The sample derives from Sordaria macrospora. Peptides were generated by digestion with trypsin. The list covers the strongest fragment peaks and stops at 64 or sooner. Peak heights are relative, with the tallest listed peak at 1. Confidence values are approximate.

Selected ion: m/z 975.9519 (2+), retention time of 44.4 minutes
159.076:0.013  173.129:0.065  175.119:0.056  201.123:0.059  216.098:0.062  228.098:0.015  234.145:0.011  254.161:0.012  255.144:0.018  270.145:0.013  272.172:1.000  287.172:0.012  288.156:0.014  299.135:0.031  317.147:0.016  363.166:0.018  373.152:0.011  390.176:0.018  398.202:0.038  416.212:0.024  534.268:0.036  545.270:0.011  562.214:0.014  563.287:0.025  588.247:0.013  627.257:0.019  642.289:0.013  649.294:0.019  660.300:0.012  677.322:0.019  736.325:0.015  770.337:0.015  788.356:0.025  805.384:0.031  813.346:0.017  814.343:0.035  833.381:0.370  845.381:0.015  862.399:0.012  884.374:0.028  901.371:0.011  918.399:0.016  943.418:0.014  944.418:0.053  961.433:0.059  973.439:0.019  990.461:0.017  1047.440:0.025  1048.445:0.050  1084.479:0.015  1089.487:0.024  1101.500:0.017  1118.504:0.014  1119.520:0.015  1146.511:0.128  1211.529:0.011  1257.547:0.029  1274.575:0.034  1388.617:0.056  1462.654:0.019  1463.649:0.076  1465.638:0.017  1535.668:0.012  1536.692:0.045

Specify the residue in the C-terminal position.
The residue is arginine (R).

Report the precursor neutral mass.
The calculation (m/z − 1.00728) × 2 returns 1949.889 Da.

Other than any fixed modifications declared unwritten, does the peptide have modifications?
None.

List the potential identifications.
1. SLSQFNQGQQPSDFDPR 99%

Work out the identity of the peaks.
mz,ion
175.119,y1
272.172,y2
534.268,y4
649.294,y5
736.325,y6
833.381,y7
961.433,y8
1089.487,y9
1146.511,y10
1274.575,y11
1388.617,y12
1535.668,y13
201.123,b2
288.156,b3
416.212,b4
563.287,b5
677.322,b6
805.384,b7
862.399,b8
990.461,b9
1118.504,b10
254.161,y2-H2O
255.144,y2-NH3
943.418,y8-H2O
944.418,y8-NH3
1257.547,y11-NH3
270.145,b3-H2O
398.202,b4-H2O
545.270,b5-H2O
660.300,b6-NH3
788.356,b7-NH3
845.381,b8-NH3
973.439,b9-NH3
1101.500,b10-NH3
173.129,a2
216.098,int. SQ
363.166,int. SQF
390.176,int. QFN
562.214,int. PSDFD

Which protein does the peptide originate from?
AP complex subunit beta (SMACR_07169, A0A8S8ZS10), residues 627 to 643.

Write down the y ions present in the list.
y1, y2, y4, y5, y6, y7, y8, y9, y10, y11, y12 and y13.

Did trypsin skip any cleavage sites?
There are none.

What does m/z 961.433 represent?
m/z 961.433 is identified as y8, representing the last 8 residues (QPSDFDPR), charge 1+.